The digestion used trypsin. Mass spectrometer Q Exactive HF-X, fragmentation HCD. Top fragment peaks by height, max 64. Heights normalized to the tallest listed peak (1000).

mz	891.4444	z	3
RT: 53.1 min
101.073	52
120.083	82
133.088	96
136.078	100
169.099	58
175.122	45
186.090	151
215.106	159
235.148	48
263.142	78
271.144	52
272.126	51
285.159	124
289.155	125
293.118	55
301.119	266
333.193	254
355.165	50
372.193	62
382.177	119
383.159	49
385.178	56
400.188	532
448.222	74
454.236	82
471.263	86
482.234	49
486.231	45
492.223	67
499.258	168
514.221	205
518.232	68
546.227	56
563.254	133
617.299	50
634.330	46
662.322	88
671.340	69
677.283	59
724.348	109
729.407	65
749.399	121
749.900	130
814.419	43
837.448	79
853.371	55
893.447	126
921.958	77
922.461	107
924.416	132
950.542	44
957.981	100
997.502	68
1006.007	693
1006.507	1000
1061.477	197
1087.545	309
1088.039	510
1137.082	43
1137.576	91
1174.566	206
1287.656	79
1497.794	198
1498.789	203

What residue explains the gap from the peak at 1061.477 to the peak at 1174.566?
With a residue mass of 113.084, leucine or isoleucine (L/I) matches the gap of 113.089.

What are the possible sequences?
VDGQVYPASEEPLILHAEFEDGTR [99%]

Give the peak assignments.
y1 (175.122), y3 (333.193), y4 (448.222), y8 (924.416), y9 (1061.477), y10 (1174.566), y11 (1287.656), y13 (1497.794), y13²⁺ (749.399), y16²⁺ (921.958), y18²⁺ (1006.007), y19²⁺ (1087.545), y20²⁺ (1137.082), b2 (215.106), b3 (272.126), b4 (400.188), b5 (499.258), b6 (662.322), y18-NH3²⁺ (997.502), b4-H2O (382.177), b4-NH3 (383.159), b5-NH3 (482.234), a4 (372.193), a5 (471.263), a6 (634.330), internal PA (169.099), internal GQ (186.090), internal VY-CO (235.148), internal VY (263.142), internal GQV (285.159), internal DGQ (301.119), internal PASE (385.178), internal PASEE (514.221), imm(Q) (101.073), imm(F) (120.083), imm(Y) (136.078), y13²⁺ isotope (749.900), y16²⁺ isotope (922.461), y18²⁺ isotope (1006.507), y19²⁺ isotope (1088.039), y20²⁺ isotope (1137.576), y13 isotope (1498.789)

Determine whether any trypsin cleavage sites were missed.
None.

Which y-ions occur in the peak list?
y1, y3, y4, y8, y9, y10, y11, y13, y16, y18, y19 and y20.

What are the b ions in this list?
b2, b3, b4, b5 and b6.